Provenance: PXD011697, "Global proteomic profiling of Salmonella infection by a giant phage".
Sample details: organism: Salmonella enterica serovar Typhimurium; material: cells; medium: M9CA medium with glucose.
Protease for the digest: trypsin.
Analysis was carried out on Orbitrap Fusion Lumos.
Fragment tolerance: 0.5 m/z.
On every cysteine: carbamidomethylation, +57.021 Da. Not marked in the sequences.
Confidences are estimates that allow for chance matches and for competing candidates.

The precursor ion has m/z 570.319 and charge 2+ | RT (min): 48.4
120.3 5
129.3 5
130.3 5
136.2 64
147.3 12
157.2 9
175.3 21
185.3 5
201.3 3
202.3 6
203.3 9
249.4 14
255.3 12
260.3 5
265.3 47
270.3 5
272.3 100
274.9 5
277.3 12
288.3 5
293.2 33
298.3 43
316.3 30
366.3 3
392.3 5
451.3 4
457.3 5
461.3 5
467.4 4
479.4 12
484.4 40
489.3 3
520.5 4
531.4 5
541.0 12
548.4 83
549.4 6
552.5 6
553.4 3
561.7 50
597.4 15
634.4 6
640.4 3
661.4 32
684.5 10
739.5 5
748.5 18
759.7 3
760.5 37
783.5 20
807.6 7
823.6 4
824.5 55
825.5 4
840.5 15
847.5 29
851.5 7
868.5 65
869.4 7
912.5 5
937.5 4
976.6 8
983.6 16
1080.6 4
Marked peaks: a1 at 129.3, y1-H2O at 157.2, y1 at 175.3, y2-NH3 at 255.3, y2 at 272.3, p-H2O^2+ at 561.7, b5 at 640.4, b6 at 739.5, a7 at 840.5, b7-NH3 at 851.5, b7 at 868.5, a8 at 937.5, y8 at 983.6
Rank 1: RPSLWVEPR [very high, 98%]
Mods: none | Theoretical neutral mass: 1138.6247 Da | Measured neutral mass: 1138.623 Da | Order not shown by the fragments: P2-W5